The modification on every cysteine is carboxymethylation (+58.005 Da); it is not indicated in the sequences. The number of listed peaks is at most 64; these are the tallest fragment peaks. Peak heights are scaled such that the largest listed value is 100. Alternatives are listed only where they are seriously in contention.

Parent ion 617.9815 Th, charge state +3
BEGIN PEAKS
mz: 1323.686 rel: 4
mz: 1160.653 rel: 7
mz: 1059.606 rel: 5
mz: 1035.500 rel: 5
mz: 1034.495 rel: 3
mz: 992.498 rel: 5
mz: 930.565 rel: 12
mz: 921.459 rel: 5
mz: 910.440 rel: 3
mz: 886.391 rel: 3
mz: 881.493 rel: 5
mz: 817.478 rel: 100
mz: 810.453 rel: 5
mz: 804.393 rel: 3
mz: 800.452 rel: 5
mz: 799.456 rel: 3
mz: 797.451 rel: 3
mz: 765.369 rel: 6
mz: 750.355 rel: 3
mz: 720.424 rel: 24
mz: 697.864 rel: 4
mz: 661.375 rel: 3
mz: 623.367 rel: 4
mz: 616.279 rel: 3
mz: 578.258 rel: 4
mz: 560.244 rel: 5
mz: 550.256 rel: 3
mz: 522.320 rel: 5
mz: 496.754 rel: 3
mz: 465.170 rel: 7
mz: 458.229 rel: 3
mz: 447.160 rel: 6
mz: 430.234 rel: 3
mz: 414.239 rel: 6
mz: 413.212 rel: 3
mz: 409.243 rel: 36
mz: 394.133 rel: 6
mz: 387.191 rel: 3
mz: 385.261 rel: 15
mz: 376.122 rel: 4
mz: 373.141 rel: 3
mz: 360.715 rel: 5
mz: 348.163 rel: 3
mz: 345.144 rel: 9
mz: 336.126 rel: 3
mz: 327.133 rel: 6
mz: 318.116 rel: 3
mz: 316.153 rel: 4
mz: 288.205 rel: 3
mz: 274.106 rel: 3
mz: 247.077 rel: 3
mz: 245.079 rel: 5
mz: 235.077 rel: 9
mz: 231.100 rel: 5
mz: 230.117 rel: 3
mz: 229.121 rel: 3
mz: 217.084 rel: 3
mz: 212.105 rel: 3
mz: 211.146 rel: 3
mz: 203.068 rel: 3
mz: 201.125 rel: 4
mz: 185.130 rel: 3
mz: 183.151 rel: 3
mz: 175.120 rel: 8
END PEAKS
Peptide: AASDIAM(+31.99)TELPPTHPIR (90%)
Modified residues: dioxidation on M7 | Calculated mass: 1850.9196 Da | Precursor error: +1.6 ppm | Intensity explained: 77% | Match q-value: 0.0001 | Order not fixed by the main ion series: A1-S3
Marked peaks: y1+ = 175.12, internal-LP-CO = 183.15, internal-IA = 185.13, internal-DI-CO = 201.13, internal-SD = 203.07, internal-LP = 211.15, b3-H2O+ = 212.11, internal-DI = 229.12, b3+ = 230.12, internal-TE = 231.10, internal-AM(+31.99) = 235.08, internal-ASD = 274.11, y2+ = 288.21, internal-SDI = 316.15, internal-AM(+31.99)T-H2O = 318.12, b4-H2O+ = 327.13, internal-AM(+31.99)T = 336.13, b4+ = 345.14, internal-IAM(+31.99) = 348.16, y6++ = 360.72, internal-M(+31.99)TE-H2O = 376.12, y3+ = 385.26, internal-ASDI = 387.19, internal-M(+31.99)TE = 394.13, y7++ = 409.24, a5+ = 430.23, b5+ = 458.23, internal-AM(+31.99)TE = 465.17, y4+ = 522.32, y5+ = 623.37, y12++ = 697.86, y6+ = 720.42, y7-NH3+ = 800.45, y7+ = 817.48, y8+ = 930.57, y9+ = 1059.61, y10+ = 1160.65, y11+ = 1323.69

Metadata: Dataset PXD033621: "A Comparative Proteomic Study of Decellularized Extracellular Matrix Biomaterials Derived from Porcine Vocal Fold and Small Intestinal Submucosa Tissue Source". The sample material stems from Sus scrofa. The sample: material: small intestinal submucosa; treatment: decellularized (commercial). Proteolysis: trypsin. Run on Orbitrap Fusion.